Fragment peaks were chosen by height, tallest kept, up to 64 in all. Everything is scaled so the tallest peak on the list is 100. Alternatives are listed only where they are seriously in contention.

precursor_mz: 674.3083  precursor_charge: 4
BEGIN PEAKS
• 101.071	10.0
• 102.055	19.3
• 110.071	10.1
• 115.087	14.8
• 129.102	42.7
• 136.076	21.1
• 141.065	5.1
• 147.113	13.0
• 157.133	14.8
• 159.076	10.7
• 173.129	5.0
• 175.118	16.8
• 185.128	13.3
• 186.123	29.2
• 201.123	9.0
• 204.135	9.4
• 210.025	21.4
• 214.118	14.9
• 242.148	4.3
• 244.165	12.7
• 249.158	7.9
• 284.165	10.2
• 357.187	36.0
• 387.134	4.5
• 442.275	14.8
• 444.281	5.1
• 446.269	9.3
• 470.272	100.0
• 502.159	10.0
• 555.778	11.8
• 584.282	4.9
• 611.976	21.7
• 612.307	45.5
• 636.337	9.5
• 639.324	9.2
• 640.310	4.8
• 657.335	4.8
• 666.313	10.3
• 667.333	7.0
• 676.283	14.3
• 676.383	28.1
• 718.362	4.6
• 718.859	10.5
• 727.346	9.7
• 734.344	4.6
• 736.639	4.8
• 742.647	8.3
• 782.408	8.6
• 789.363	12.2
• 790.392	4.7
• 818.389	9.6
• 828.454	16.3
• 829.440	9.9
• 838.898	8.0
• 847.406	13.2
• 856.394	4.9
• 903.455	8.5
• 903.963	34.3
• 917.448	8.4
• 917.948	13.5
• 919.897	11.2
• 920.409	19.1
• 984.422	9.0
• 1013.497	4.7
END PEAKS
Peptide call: RAEIPC(cam)EDEQEQEHN(deam)GPLDNKGK
Match probability: 70%
Close rivals: RAEIPC(cam)EDEQEQ(deam)EHNGPLDNKGK (prob. 10%); RAEIPC(cam)EDEQ(deam)EQEHNGPLDNKGK (prob. 10%)
Localization is not certain.
Protein: SRSF protein kinase 1 (SRPK1, Q96SB4)
Taxon: Homo sapiens
Neutral mass: 2693.204 Da
Matched peaks for the first candidate: 101.071 (Q immonium), 102.055 (E immonium), 110.071 (H immonium), 129.102 (y1-H2O), 147.113 (y1), 186.123 (y2-H2O), 204.135 (y2), 284.165 (b5^2), 357.187 (b3), 387.134 (PC(cam)E internal), 442.275 (a4), 446.269 (y4), 470.272 (b4), 502.159 (PC(cam)ED internal), 727.346 (b6), 789.363 (y14-NH3^2), 828.454 (y8), 856.394 (b7), 919.897 (y16^2), 984.422 (y17^2)

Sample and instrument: Biological source: Homo sapiens. Sample details: strain: primary erythroid progenitor (CFU-E) cells; material: whole cell lysate; clinical group: healthy donor; treatment: unstimulated, growth factor deprived; method: label-free LC-MS/MS, Q Exactive. Fragmentation | HCD.